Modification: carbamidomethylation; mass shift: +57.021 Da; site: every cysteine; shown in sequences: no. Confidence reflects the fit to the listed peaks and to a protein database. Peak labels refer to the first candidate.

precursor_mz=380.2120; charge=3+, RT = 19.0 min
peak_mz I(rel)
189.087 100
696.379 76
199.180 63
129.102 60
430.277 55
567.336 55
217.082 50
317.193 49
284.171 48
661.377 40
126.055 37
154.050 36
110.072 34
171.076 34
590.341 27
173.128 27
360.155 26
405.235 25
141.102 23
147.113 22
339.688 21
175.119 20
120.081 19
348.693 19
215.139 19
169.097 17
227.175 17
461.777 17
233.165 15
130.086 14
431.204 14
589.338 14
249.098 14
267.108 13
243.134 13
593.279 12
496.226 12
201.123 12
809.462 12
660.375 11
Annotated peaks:
| m/z | ion |
|---|---|
| 175.119 | y1+ |
| 317.193 | y3+ |
| 430.277 | y4+ |
| 567.336 | y5+ |
| 284.171 | y5++ |
| 696.379 | y6+ |
| 348.693 | y6++ |
| 809.462 | y7+ |
| 405.235 | y7++ |
| 461.777 | y8++ |
| 217.082 | b2+ |
| 339.688 | y6-H2O++ |
| 189.087 | a2+ |
| 199.180 | int. LI-CO |
| 215.139 | int. EL-CO |
| 227.175 | int. LI |
| 243.134 | int. EL |
| 249.098 | int. EH-H2O |
| 267.108 | int. EH |
| 110.072 | H immonium |
Rank 1: SELIEHIAAR 99%
Error: -0.0 ppm
Bond coverage: 7 of 9
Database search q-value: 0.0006
Neutral mass: 1137.614 Da
Order not fixed by the main ion series: S1-E2

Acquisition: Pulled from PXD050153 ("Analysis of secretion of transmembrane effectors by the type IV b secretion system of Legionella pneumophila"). Taxonomy: Legionella pneumophila. Digestion was done with trypsin. MS2 spectra: HCD, acquired on Q Exactive.